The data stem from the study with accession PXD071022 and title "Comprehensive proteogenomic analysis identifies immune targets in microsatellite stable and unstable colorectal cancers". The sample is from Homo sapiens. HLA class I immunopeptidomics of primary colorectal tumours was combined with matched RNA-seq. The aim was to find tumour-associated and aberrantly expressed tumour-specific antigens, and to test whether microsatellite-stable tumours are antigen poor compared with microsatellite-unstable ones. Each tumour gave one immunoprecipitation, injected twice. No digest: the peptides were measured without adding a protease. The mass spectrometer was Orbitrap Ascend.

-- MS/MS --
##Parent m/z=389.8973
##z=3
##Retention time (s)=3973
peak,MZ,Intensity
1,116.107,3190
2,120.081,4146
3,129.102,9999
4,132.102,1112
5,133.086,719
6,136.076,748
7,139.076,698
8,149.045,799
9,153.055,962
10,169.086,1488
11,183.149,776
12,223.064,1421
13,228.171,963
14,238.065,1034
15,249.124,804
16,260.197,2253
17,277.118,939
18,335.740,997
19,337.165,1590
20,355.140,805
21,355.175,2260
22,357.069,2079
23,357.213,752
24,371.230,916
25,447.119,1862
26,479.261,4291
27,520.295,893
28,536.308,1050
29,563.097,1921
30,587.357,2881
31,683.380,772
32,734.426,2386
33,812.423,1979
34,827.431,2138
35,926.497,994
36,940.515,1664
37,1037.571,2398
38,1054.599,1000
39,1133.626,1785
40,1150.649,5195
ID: KVKEFFEKL
ID confidence: 99%
Alternative assignments: -
Modified residues: none
Chemical formula: C57H90N12O14
Calculated mass: 1166.6699 Da
Precursor error: +0.1 ppm
Intensity explained: 22%
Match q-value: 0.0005
Fragment ions: 120.081 -> imm F, 132.102 -> y1, 228.171 -> b2, 260.197 -> y2, 357.213 -> VKE internal, 371.230 -> y3-H2O, 520.295 -> y8^2, 536.308 -> y4, 683.380 -> y5, 812.423 -> y6, 940.515 -> y7